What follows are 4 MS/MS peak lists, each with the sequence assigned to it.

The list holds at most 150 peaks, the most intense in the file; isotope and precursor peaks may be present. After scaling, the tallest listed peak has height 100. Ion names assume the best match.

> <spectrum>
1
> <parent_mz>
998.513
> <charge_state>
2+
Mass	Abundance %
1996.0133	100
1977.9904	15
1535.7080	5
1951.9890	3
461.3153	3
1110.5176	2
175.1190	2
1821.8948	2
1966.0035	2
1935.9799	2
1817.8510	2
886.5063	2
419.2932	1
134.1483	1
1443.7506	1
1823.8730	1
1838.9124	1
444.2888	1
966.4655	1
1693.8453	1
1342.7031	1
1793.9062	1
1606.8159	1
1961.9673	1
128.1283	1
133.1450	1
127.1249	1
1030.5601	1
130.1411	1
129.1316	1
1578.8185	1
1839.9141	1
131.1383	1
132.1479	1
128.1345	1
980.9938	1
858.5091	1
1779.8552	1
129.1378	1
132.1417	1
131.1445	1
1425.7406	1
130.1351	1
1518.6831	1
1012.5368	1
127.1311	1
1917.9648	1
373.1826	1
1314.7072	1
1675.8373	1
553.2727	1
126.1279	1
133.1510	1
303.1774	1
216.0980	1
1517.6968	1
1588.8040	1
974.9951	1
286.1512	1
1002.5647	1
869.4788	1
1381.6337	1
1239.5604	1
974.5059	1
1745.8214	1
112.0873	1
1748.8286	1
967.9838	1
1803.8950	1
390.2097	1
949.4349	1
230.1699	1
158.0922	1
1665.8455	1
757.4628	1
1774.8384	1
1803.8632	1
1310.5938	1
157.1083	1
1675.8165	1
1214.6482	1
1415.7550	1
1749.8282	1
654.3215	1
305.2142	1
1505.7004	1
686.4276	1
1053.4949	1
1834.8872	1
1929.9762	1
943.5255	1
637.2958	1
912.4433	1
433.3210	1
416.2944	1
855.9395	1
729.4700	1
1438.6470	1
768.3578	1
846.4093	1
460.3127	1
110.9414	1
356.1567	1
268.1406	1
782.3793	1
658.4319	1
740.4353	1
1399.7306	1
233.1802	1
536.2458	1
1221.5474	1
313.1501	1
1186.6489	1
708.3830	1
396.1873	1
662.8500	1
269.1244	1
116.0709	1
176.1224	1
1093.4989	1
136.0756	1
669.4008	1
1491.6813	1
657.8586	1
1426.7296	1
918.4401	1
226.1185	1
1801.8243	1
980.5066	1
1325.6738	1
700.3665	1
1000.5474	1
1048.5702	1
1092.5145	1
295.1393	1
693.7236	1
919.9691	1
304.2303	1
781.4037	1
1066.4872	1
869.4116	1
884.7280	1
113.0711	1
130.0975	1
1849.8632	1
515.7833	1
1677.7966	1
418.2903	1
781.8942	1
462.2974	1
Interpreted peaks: 1996.0133 parent | 1535.7080 y15 | 461.3153 b1 | 1110.5176 y10 | 175.1190 y1 | 1821.8948 b15 | 886.5063 b6 | 134.1483 reporter | 1443.7506 b12 | 966.4655 y8 | 1693.8453 b14 | 1342.7031 b11 | 1793.9062 a15 | 1606.8159 b13 | 128.1283 reporter | 133.1450 reporter | 127.1249 reporter | 1030.5601 b8 | 130.1411 reporter | 129.1316 reporter | 1578.8185 a13 | 131.1383 reporter | 132.1479 reporter | 128.1345 reporter | 858.5091 a6 | 129.1378 reporter | 132.1417 reporter | 131.1445 reporter | 1425.7406 b12-H2O | 130.1351 reporter | 1518.6831 y15-NH3 | 127.1311 reporter | 373.1826 y3-NH3 | 1314.7072 a11 | 1675.8373 b14-H2O | 553.2727 y4 | 126.1279 reporter | 133.1510 reporter | 303.1774 y2 | 1517.6968 y15-H2O | 1588.8040 b13-H2O | 286.1512 y2-NH3 | 1002.5647 a8 | 869.4788 b6-NH3 | 1381.6337 y13 | 1239.5604 y11 | 112.0873 immonium R-NH3 | 1803.8950 b15-H2O | 390.2097 y3 | 949.4349 y8-NH3 | 158.0922 y1-NH3 | 1665.8455 a14 | 757.4628 b5 | 1310.5938 y12 | 157.1083 y1-H2O | 1214.6482 b10 | 1415.7550 a12 | 654.3215 y5 | 305.2142 whole tag | 686.4276 b4 | 1053.4949 y9 | 943.5255 b7 | 637.2958 y5-NH3 | 433.3210 a1 | 729.4700 a5 | 1438.6470 y14 | 768.3578 y15 2+ | 782.3793 y6 | 658.4319 a4 | 740.4353 b5-NH3 | 536.2458 y4-NH3 | 1221.5474 y11-H2O | 1186.6489 a10 | 662.8500 b11-H2O 2+ | 176.1224 y1 13C | 1093.4989 y10-NH3 | 136.0756 immonium Y | 669.4008 b4-NH3 | 1325.6738 b11-NH3 | 1092.5145 y10-H2O | 869.4116 y7 | 515.7833 b8 2+
Interpretation: [TMTpro]-RPGAAEGSPSQTYSQR
Chance of being right: 90%
Not ruled out: nothing close
Mods: a TMTpro tag on the N-terminus | Intensity explained: 80% | Source protein: Fibronectin (FN1, A0A9F5IAW4)

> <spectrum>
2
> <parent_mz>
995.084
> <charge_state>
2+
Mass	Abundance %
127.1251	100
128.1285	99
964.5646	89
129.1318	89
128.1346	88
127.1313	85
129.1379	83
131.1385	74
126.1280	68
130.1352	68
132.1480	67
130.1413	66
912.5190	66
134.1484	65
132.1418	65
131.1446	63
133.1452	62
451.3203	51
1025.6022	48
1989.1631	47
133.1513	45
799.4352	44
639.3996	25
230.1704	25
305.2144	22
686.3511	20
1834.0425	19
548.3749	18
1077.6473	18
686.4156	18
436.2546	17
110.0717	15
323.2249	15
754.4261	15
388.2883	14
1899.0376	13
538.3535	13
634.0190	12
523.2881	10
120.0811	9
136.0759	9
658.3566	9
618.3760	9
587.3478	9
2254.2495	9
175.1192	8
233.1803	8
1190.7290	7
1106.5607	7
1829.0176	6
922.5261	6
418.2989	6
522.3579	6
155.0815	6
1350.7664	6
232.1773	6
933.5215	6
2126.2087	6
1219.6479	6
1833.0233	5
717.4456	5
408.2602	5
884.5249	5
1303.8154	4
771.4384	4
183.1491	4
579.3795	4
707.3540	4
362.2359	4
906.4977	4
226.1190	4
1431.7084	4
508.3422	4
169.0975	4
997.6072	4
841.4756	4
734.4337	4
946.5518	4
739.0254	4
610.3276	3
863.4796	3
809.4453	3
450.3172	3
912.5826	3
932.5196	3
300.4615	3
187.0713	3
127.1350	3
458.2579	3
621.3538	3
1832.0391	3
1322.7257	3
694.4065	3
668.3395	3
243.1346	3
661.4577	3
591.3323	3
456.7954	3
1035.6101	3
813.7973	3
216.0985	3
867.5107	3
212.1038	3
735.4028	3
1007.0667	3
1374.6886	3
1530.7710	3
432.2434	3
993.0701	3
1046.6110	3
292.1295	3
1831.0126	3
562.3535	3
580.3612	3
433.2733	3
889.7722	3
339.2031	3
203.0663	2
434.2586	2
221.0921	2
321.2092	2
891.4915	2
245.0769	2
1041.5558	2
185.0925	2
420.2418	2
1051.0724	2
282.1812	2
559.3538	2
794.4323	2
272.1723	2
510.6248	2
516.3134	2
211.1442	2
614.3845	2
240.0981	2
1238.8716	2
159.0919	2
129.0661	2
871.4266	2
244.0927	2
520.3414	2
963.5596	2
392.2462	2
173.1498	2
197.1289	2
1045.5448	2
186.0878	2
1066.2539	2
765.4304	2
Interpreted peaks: 127.1251 reporter | 128.1285 reporter | 964.5646 y6 | 129.1318 reporter | 128.1346 reporter | 127.1313 reporter | 129.1379 reporter | 131.1385 reporter | 126.1280 reporter | 130.1352 reporter | 132.1480 reporter | 130.1413 reporter | 912.5190 b5 | 134.1484 reporter | 132.1418 reporter | 131.1446 reporter | 133.1452 reporter | 451.3203 y1 | 1025.6022 b6 | 1989.1631 parent | 133.1513 reporter | 799.4352 b4 | 639.3996 y3 | 305.2144 whole tag | 686.3511 b3 | 1077.6473 y7 | 436.2546 b1 | 754.4261 y4 | 538.3535 y2 | 523.2881 b2 | 136.0759 immonium Y | 658.3566 a3 | 1190.7290 y8 | 1350.7664 b9 | 408.2602 a1 | 884.5249 a5 | 1303.8154 y9 | 771.4384 a4 | 183.1491 int(LP-CO) | 997.6072 a6 | 946.5518 y6-H2O | 127.1350 reporter | 668.3395 b3-H2O | 867.5107 y5 | 211.1442 int(LP) | 520.3414 y2-H2O
Interpretation: [TMTpro]-MSYLLLPLDTSK[TMTpro]
Chance of being right: 99%
Not ruled out: nothing close
Mods: a TMTpro tag on the N-terminus and a TMTpro tag on K12 | Intensity explained: 78% | Source protein: Myotubularin-related protein 5-like (LOC103064869, A0A9F5J8K4)

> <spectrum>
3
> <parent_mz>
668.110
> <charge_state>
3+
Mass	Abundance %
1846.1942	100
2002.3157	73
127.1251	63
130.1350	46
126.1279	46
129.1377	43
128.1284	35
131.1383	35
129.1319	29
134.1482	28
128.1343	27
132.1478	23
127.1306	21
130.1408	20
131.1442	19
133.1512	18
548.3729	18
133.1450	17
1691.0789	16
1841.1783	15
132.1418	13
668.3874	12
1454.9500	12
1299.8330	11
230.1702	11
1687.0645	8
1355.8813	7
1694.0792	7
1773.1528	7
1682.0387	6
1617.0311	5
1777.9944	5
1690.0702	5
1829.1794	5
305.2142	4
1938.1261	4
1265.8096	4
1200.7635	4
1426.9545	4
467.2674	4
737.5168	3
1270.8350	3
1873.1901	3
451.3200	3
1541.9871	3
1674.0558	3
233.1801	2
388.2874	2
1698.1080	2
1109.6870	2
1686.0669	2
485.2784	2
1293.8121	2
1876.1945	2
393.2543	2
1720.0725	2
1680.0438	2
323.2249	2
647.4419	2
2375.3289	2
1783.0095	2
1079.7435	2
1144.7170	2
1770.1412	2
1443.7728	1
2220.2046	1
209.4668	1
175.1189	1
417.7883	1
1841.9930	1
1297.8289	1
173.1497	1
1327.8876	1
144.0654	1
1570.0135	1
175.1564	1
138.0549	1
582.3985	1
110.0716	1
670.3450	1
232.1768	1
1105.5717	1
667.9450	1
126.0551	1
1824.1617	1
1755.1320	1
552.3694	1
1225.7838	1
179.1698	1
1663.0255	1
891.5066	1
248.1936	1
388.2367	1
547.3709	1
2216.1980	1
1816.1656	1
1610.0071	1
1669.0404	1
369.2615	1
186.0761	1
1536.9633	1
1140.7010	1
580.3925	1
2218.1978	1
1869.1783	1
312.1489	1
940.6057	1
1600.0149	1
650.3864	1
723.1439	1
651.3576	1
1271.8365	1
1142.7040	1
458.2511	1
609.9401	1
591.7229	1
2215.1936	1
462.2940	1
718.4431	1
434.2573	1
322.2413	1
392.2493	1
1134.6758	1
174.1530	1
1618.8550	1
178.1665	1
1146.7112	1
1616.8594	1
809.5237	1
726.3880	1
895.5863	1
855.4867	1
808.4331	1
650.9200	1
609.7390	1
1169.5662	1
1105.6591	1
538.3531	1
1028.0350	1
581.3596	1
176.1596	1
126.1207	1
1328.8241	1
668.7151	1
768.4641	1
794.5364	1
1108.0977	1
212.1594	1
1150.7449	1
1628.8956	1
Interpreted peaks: 2002.3157 parent | 127.1251 reporter | 130.1350 reporter | 126.1279 reporter | 129.1377 reporter | 128.1284 reporter | 131.1383 reporter | 129.1319 reporter | 134.1482 reporter | 128.1343 reporter | 132.1478 reporter | 127.1306 reporter | 130.1408 reporter | 131.1442 reporter | 133.1512 reporter | 548.3729 y2 | 133.1450 reporter | 132.1418 reporter | 1454.9500 b5 | 1355.8813 b4 | 305.2142 whole tag | 1265.8096 y6 | 1426.9545 a5 | 737.5168 b1 | 451.3200 y1 | 647.4419 y3 | 1079.7435 y4 | 1327.8876 a4 | 369.2615 b1 2+ | 462.2940 b3 2+ | 895.5863 a3 | 126.1207 reporter | 794.5364 b2
Interpretation: [TMTpro]-K[TMTpro]GEK[TMTpro]VPK[TMTpro]
Chance of being right: 90%
Not ruled out: nothing close
Mods: a TMTpro tag on the N-terminus, a TMTpro tag on K1, a TMTpro tag on K4 and a TMTpro tag on K7 | Intensity explained: 66% | Source protein: Non-histone chromosomal protein HMG-17 (HMGN2, A0A9F2R746)

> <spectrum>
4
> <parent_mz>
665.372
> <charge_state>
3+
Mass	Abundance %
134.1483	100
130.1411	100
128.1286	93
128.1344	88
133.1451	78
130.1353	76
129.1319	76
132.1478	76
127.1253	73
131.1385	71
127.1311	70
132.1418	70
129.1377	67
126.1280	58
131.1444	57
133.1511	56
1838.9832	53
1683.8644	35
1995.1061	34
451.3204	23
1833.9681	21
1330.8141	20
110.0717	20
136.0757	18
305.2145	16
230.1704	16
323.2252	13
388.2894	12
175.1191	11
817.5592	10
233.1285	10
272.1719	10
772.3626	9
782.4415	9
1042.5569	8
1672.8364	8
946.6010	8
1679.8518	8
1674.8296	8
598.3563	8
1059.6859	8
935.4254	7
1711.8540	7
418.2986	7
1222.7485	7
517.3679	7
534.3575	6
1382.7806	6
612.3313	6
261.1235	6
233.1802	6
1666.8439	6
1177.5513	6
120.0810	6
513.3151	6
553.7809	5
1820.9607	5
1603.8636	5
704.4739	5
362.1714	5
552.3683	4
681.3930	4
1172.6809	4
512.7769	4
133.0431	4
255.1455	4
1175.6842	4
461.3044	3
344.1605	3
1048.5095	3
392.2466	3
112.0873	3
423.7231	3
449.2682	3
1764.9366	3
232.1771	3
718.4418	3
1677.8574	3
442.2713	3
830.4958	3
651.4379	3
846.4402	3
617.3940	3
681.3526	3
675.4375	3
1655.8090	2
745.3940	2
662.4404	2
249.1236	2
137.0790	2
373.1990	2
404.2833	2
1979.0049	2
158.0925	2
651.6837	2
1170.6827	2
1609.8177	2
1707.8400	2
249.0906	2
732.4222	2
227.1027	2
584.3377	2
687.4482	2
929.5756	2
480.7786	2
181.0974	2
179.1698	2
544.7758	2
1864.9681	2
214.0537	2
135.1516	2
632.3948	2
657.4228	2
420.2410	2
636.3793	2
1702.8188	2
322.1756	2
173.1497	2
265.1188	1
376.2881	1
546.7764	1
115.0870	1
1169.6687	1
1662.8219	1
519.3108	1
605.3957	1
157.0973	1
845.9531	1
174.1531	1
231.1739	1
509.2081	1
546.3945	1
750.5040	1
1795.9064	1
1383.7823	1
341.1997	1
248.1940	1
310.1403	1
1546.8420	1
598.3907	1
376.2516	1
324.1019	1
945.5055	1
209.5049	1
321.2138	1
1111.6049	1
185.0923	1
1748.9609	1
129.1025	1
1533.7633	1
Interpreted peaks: 134.1483 reporter | 130.1411 reporter | 128.1286 reporter | 128.1344 reporter | 133.1451 reporter | 130.1353 reporter | 129.1319 reporter | 132.1478 reporter | 127.1253 reporter | 131.1385 reporter | 127.1311 reporter | 132.1418 reporter | 129.1377 reporter | 126.1280 reporter | 131.1444 reporter | 133.1511 reporter | 136.0757 immonium Y | 305.2145 whole tag | 175.1191 y1 | 817.5592 y4 | 272.1719 y2 | 772.3626 b4 | 946.6010 y5 | 1059.6859 y6 | 935.4254 b5 | 1222.7485 y7 | 1382.7806 y8 | 612.3313 b3 | 1177.5513 b7 | 704.4739 y3 | 133.0431 immonium C(cam) | 255.1455 y2-NH3 | 1048.5095 b6 | 392.2466 b1 | 112.0873 immonium R-NH3 | 449.2682 b2 | 675.4375 int(EIK[TMTpro]) | 137.0790 immonium Y 13C | 158.0925 y1-NH3 | 584.3377 a3 | 687.4482 y3-NH3 | 929.5756 y5-NH3 | 135.1516 reporter | 657.4228 int(EIK[TMTpro]-H2O) | 1383.7823 y8 13C
Interpretation: [TMTpro]-SGYC[Carbamidomethyl]YLEIK[TMTpro]PR
Chance of being right: 99%
Not ruled out: nothing close
Mods: a TMTpro tag on the N-terminus, carbamidomethylation on C4 and a TMTpro tag on K9 | Intensity explained: 72% | Source protein: Fibrillin-1 (LOC103048648, A0A9F2WEZ4)

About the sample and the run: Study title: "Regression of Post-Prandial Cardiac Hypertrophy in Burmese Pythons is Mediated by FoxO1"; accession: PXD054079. The sample was taken from Python bivittatus. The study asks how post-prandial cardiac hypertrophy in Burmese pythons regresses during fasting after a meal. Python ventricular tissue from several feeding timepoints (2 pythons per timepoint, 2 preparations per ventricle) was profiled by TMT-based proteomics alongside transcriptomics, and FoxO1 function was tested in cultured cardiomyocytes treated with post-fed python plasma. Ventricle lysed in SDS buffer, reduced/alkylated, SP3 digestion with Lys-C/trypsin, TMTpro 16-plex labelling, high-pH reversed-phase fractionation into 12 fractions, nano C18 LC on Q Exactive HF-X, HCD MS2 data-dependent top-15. Proteins were digested with trypsin. Recorded on Q Exactive HF-X. Fragments with a clear isotope pattern were recalculated as singly charged ions.